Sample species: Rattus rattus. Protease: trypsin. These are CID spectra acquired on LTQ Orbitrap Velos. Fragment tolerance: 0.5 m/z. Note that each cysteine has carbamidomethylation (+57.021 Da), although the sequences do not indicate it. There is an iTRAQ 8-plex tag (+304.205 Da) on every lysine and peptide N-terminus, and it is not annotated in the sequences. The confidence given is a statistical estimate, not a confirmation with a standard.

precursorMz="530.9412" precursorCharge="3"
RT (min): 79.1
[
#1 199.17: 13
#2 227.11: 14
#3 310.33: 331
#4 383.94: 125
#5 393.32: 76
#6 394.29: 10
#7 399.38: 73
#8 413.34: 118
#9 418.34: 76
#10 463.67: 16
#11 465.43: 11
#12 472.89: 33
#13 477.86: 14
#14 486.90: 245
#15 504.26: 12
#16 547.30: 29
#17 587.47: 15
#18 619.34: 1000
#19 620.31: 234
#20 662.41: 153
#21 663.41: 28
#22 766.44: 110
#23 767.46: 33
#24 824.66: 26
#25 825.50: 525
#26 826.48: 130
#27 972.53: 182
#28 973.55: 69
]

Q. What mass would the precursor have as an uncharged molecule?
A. The expression (m/z − 1.00728) × 3 evaluates to 1589.802 Da.

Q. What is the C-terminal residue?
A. R (arginine).

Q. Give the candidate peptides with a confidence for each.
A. IEDYFPEFAR, almost certain, 99%

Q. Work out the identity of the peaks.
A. 619.34 is y5, 825.50 is b4, 310.33 is y5 2+, 486.90 is b5 2+, 620.31 is y5 isotope, 972.53 is b5, 662.41 is b3, 826.48 is b4 isotope, 383.94 is y6 2+, 413.34 is b4 2+, 766.44 is y6, 418.34 is b1, 393.32 is y3, 973.55 is b5 isotope, 767.46 is y6 isotope, 547.30 is b2, 663.41 is b3 isotope, 394.29 is y3 isotope

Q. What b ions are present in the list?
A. b1, b2, b3, b4 and b5.